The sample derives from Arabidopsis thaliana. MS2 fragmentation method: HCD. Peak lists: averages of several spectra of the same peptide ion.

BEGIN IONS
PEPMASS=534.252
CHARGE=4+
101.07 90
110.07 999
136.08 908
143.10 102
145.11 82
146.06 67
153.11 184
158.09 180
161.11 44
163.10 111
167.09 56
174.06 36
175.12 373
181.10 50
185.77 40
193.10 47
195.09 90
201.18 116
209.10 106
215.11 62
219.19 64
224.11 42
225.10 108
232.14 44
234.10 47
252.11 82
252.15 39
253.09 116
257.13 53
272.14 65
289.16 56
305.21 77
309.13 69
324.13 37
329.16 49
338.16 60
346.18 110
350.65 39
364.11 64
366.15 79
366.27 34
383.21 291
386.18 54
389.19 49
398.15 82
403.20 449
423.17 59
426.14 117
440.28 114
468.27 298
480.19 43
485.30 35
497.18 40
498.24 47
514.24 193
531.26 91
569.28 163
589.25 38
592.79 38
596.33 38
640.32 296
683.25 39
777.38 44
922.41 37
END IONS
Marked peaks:
175.12 → y1 +R
232.14 → y2 +G
289.16 → y3 +G
346.18 → y4 +G
403.20 → y5 +G
531.26 → y6 +Q
922.41 → y11
468.27 → b1 +[+304.2054]-Y
596.33 → b2 +Q
158.09 → y1-NH3
215.11 → y2-NH3
272.14 → y3-NH3
329.16 → y4-NH3
386.18 → y5-NH3
514.24 → y6-NH3
440.28 → a1
167.09 → internal-GH-CO
195.09 → internal-GH
252.11 → internal-GGH
309.13 → internal-GGGH
101.07 → immonium Q
110.07 → immonium H
136.08 → immonium Y
305.21 → intact tag
Shortlist: {"[+304.2054]-YQGGGGHGGHGGGGYQGGGGR": "probable, 90%"}
Theoretical neutral mass: 2132.9792 Da
Matched intensity: 59%
Protein match: Glycine-rich protein 3 short isoform (GRP3S, Q9ZSJ6)
Position in protein: 52-72
Species: Arabidopsis thaliana
Residues the ladder does not order: G3-H10, G11-Y15